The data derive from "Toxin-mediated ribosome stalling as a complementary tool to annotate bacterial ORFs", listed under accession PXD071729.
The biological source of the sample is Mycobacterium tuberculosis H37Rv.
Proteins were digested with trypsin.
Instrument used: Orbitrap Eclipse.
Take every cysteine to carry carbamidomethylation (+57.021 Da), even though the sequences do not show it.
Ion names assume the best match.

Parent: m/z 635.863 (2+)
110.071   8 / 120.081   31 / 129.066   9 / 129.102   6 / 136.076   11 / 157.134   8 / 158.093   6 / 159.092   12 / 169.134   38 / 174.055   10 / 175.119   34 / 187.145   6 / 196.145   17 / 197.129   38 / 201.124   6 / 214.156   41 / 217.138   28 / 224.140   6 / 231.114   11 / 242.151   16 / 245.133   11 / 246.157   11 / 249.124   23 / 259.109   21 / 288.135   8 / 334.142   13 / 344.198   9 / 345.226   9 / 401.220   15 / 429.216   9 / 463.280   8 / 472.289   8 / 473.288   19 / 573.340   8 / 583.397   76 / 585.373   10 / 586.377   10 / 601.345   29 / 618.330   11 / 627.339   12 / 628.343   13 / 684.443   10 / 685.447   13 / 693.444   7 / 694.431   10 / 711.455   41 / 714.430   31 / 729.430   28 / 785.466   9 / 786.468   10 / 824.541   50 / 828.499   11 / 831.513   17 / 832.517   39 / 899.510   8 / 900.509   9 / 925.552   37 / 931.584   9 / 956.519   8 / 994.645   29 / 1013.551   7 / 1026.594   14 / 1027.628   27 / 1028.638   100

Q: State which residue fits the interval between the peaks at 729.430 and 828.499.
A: Observed 99.069, residue mass 99.068, matched to valine (V).

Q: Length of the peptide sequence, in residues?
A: 12 residues long.

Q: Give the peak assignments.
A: 175.12: y1, 345.23: y3, 573.34: y5, 729.43: y7, 828.50: y8, 925.55: y9, 463.28: y9++, 1026.59: y10, 245.13: b2, 158.09: y1-NH3, 217.14: a2

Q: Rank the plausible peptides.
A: MITPVGVLDLGR, very strong
Likely also present: WDATATELNNALQNLAR [z=3] - 246.16: y2, 473.29: y4, 601.35: y5, 714.43: y6, 785.47: y7, 899.51: y8, 1013.55: y9